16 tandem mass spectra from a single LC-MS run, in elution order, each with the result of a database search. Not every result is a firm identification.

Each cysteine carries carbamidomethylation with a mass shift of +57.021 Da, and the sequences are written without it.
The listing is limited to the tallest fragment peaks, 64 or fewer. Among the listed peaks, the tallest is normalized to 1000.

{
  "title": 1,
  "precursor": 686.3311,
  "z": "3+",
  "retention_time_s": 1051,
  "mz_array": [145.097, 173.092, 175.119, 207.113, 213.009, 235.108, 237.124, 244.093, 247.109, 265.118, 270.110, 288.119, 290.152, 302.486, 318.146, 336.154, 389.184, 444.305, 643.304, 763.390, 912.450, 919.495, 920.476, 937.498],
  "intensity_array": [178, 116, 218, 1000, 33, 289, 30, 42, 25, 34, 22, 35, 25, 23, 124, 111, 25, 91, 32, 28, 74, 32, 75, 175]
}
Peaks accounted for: no assignments
Peptide: no reliable match

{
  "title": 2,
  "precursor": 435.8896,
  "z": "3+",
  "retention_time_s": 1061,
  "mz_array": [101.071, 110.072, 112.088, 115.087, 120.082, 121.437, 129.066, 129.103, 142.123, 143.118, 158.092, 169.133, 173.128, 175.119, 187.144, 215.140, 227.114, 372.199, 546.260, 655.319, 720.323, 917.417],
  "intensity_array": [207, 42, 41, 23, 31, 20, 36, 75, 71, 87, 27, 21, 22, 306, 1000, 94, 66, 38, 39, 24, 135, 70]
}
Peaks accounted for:
y1	175.119
y6	720.323
y10++	546.260
b2	215.140
y1-NH3	158.092
a2	187.144
int GA-CO	101.071
int GA	129.066
int GASR	372.199
R-NH3 immonium	112.088
F immonium	120.082
Peptide: TLGASRPGEFDR [tentative]

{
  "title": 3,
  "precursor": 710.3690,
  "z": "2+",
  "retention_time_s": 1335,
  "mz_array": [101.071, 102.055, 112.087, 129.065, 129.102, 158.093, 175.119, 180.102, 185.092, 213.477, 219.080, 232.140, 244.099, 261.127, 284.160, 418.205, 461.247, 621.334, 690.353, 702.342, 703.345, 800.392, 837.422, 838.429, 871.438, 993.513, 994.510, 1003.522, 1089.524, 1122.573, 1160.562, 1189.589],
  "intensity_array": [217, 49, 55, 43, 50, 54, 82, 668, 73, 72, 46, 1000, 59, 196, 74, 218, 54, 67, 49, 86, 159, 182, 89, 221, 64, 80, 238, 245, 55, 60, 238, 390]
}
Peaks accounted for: no assignments
Peptide: no confident match

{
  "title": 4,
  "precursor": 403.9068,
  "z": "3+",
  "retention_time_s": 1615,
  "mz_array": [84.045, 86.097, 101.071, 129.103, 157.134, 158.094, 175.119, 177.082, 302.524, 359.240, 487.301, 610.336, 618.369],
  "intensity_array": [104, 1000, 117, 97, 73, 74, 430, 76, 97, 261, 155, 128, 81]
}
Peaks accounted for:
y1	175.119
y3	359.240
y4	487.301
b6	610.336
y1-NH3	158.094
a2	101.071
E-H2O immonium	84.045
L/I immonium	86.097
Peptide: AGVRPEIQALR [fairly confident]
Modified residues: none; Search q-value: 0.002

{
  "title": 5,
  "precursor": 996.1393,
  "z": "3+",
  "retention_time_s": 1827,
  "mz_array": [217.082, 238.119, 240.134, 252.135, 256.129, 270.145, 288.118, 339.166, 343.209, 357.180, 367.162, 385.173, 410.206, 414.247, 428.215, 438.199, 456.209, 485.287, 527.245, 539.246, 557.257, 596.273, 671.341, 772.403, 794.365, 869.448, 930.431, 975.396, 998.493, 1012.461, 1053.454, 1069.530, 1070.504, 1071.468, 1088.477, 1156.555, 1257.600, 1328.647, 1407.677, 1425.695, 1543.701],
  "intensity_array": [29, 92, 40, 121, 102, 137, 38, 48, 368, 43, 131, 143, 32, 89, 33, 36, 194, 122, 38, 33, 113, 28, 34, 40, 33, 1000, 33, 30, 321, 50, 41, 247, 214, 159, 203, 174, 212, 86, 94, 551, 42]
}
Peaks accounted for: no assignments
Peptide: unknown

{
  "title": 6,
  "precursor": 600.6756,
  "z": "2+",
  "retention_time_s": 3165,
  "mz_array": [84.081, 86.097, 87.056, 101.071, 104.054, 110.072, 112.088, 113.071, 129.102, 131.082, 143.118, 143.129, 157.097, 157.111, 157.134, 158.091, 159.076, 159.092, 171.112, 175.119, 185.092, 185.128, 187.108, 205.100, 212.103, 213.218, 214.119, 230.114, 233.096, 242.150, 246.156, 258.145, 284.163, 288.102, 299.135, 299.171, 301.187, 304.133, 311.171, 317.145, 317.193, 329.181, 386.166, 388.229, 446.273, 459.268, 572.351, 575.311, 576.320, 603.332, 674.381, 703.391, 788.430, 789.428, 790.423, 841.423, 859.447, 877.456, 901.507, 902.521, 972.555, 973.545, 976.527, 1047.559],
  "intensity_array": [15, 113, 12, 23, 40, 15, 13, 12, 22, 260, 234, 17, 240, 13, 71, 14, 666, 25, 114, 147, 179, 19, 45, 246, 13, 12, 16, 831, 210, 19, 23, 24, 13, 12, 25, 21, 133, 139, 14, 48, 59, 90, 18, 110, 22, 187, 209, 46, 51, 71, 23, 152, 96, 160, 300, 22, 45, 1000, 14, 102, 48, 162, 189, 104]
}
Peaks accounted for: no assignments
Peptide: unidentified

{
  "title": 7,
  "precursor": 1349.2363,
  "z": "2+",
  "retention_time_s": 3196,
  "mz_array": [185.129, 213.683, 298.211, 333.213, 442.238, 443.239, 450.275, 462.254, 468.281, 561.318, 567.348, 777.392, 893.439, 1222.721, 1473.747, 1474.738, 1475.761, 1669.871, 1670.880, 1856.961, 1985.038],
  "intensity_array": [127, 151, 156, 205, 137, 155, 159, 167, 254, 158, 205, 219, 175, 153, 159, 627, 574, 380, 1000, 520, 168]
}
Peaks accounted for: no assignments
Peptide: unknown
A peptide near this m/z would explain some peaks: AIITSVQGAGKPVPVVTGQDSEVESVK/2 at m/z 1348.23, with b2 185.129, b3 298.211, y3 333.213, y4 462.254, b13 1222.721, y14 1473.747, y16 1669.871

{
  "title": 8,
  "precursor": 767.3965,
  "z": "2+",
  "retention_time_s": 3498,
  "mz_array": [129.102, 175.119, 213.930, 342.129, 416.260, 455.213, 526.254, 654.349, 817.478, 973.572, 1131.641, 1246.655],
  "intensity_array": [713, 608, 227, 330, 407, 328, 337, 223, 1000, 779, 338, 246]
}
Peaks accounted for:
y1	175.119
y7	817.478
y9	973.572
y11	1131.641
y12	1246.655
Peptide: EGTDGTGVELTVISR [fairly confident]
Modified residues: none; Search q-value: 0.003

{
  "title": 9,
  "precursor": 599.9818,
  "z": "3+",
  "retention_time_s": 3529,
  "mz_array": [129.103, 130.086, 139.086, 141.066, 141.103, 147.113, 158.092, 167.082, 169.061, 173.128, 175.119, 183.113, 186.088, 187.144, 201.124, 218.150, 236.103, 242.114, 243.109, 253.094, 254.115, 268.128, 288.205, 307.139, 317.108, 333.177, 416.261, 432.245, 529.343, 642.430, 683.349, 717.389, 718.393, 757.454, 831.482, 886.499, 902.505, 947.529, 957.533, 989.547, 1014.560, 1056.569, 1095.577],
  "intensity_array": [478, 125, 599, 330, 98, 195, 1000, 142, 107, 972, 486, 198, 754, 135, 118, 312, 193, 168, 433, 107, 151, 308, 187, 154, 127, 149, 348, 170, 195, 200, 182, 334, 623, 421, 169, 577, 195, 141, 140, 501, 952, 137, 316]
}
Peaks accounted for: no assignments
Peptide: unknown

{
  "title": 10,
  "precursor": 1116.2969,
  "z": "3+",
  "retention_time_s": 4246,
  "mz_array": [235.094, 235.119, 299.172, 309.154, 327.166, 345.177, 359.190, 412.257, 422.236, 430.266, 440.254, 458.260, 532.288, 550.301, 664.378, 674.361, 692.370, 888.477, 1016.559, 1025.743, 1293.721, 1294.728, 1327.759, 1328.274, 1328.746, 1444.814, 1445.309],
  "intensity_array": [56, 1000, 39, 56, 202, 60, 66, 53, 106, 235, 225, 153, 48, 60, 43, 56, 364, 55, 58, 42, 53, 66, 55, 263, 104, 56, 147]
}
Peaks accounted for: no assignments
Peptide: unassigned
A peptide near this m/z would explain some peaks: VGSTIPHPVQGEAAAGVVLLRPAAAGTGVIAGGPVR/3 at m/z 1115.96, with b4 345.177, b5 458.260, b7 692.370, b10 1016.559, y15 1293.721

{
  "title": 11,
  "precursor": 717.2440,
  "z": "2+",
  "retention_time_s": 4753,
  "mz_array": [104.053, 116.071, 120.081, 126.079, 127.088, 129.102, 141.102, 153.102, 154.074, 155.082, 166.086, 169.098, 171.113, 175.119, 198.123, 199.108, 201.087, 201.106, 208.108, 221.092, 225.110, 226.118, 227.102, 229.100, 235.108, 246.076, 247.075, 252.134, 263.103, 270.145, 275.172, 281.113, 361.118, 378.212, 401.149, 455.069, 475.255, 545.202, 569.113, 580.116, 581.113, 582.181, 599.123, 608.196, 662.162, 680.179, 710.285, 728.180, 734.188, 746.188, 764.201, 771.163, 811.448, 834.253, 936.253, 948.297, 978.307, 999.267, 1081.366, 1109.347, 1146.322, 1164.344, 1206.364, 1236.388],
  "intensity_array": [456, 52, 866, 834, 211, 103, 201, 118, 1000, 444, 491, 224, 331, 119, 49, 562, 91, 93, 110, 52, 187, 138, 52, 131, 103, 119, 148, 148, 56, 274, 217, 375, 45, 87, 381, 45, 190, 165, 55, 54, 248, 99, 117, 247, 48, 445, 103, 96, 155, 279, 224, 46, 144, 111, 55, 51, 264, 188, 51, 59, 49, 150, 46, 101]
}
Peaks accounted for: no assignments
Peptide: no confident match

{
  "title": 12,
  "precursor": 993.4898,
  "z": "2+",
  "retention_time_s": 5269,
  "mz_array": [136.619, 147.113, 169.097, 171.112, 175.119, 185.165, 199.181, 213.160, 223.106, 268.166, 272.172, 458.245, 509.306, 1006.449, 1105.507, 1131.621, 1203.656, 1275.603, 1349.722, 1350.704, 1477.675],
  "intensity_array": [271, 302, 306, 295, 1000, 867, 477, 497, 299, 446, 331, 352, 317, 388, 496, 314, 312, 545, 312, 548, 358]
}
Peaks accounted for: no assignments
Peptide: unidentified

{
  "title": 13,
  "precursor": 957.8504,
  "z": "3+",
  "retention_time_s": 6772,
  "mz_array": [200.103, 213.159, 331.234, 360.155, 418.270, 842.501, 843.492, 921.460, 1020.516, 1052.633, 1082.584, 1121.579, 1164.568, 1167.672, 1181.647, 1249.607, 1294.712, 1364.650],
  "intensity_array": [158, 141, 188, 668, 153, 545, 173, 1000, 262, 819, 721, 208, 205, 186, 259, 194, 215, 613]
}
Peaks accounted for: no assignments
Peptide: none found
A peptide near this m/z would explain some peaks: AAQGEKIELAAVLLVDGATVTTDADSLAK/3 at m/z 957.52, with y3 331.234, y10 1020.516, b11 1082.584, b12 1181.647, y14 1364.650

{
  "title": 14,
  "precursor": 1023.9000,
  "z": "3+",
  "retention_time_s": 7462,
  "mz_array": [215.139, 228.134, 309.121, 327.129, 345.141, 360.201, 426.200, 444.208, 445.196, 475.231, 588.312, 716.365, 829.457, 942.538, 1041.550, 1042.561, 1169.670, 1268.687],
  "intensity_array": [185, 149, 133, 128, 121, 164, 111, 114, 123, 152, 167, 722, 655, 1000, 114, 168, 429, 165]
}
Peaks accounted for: no assignments
Peptide: unidentified

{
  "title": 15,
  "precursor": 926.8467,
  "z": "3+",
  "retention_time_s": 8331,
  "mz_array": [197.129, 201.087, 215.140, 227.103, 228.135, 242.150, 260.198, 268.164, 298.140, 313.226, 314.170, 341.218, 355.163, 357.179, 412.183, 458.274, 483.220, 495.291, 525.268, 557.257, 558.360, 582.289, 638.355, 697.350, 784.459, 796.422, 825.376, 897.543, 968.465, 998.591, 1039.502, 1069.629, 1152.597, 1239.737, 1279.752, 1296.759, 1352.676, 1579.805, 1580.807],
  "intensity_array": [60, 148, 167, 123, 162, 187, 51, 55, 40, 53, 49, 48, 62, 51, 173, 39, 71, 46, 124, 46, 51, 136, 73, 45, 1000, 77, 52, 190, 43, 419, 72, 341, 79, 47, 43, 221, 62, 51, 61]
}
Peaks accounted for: no assignments
Peptide: no peptide assigned

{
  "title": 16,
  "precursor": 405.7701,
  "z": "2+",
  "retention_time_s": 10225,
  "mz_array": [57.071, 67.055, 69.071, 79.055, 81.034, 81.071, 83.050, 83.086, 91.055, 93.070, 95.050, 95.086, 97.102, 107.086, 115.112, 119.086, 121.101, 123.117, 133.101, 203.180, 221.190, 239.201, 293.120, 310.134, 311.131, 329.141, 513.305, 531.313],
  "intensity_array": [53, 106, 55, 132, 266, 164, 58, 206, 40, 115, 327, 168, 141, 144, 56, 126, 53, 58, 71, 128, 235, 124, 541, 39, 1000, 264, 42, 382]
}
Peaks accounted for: no assignments
Peptide: no confident match

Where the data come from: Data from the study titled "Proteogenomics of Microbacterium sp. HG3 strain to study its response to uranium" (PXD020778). Sample from Microbacterium sp. Cleavage enzyme: trypsin. The data come from Q Exactive HF.